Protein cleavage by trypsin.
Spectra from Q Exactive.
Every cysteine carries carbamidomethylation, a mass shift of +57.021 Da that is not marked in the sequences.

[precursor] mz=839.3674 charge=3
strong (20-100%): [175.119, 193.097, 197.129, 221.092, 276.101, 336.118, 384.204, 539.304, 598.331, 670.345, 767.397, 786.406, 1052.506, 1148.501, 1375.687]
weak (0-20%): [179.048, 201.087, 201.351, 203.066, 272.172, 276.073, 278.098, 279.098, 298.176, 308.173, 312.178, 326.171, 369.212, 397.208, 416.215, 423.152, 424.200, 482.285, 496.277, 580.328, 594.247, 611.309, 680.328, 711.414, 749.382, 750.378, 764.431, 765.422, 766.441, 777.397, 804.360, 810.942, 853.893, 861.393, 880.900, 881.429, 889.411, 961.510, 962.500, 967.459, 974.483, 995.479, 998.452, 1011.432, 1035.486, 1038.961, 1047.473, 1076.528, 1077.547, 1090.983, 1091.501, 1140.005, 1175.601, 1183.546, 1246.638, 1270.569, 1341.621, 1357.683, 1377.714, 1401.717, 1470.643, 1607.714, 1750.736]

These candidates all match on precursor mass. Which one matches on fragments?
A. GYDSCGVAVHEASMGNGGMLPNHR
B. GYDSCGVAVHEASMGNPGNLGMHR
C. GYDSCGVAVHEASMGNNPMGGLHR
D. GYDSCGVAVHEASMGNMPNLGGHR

Option C. Matched fragment ions of the b and y series: 22 for A, 20 for B, 25 for C and 21 for D.

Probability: 0.99
What each peak is: 175.119 -> y1; 193.097 -> a2; 201.087 -> int. EA; 203.066 -> int. DS; 221.092 -> b2; 276.101 -> int. SMG; 279.098 -> int. YD; 308.173 -> int. AVH; 312.178 -> y2; 336.118 -> b3; 384.204 -> y7++; 423.152 -> b4; 482.285 -> y4; 539.304 -> y5; 670.345 -> y6; 750.378 -> y7-NH3; 767.397 -> y7; 804.360 -> y15++; 853.893 -> y16++; 880.900 -> y17-NH3++; 881.429 -> y8; 889.411 -> y17++; 967.459 -> y19++; 995.479 -> y9; 1035.486 -> y10-NH3; 1038.961 -> y20-NH3++; 1047.473 -> y20++; 1052.506 -> y10; 1090.983 -> y21++; 1140.005 -> y22-NH3++; 1148.501 -> y22++; 1183.546 -> y11; 1270.569 -> y12; 1341.621 -> y13; 1470.643 -> y14; 1607.714 -> y15